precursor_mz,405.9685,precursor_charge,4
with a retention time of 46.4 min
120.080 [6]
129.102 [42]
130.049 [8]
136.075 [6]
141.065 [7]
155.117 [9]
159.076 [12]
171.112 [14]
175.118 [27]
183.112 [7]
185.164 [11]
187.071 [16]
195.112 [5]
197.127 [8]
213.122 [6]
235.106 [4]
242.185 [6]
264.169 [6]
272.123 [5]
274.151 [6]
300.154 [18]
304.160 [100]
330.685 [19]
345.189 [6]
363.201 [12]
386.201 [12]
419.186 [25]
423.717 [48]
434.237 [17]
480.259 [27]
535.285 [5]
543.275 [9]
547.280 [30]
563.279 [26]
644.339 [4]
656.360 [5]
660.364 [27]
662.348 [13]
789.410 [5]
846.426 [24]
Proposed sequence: KYAAEVLGELKDER
Reliability: 99%
PTMs: none; Precursor error: -4.3 ppm; Backbone bonds with an ion: 11 of 13; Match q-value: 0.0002; Observed mass: 1619.845 Da; Order not shown by the fragments: K1-A3
Ions assigned:
120.080 [6] none
129.102 [42] none
130.049 [8] none
136.075 [6] immonium Y
141.065 [7] none
155.117 [9] none
159.076 [12] internal GE-CO
171.112 [14] internal LG
175.118 [27] y(1)
183.112 [7] none
185.164 [11] none
187.071 [16] internal GE
195.112 [5] none
197.127 [8] none
213.122 [6] none
235.106 [4] internal YA
242.185 [6] internal LK
264.169 [6] a(2)
272.123 [5] internal AAE
274.151 [6] b(2)-H2O
300.154 [18] internal AEV
304.160 [100] y(2)
330.685 [19] y(5)^2+
345.189 [6] b(3)-H2O
363.201 [12] b(3)
386.201 [12] y(6)-H2O^2+
419.186 [25] y(3)
423.717 [48] y(7)^2+
434.237 [17] b(4)
480.259 [27] y(8)^2+
535.285 [5] a(5)
543.275 [9] none
547.280 [30] y(4)
563.279 [26] b(5)
644.339 [4] b(6)-H2O
656.360 [5] none
660.364 [27] y(5)
662.348 [13] b(6)
789.410 [5] y(6)
846.426 [24] y(7)

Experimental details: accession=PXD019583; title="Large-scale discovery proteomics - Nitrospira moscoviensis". The material is from Nitrospira moscoviensis. The peptides come from proteins digested with trypsin. Measurements were performed with Q Exactive as the instrument.